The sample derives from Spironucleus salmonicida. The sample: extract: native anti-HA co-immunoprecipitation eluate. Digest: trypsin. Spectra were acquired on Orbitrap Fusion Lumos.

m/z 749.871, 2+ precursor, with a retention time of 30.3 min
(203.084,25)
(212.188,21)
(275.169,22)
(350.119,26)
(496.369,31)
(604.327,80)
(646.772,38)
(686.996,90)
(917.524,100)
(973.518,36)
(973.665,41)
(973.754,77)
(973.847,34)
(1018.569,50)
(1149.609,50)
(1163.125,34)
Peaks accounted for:
m/z 203.084: b2
m/z 275.169: y2
m/z 350.119: b3
m/z 604.327: y5
m/z 917.524: y8
m/z 1018.569: y9
m/z 1149.609: y10
Candidate: MAM(ox)MTSIITDLQK
How sure: 0.85
Next best: M(ox)AMMTSIITDLQK (confidence 0.10)
Too few site-determining ions to place the modification firmly.
Elemental formula: C62H111N15O21S3; Explained intensity: 47%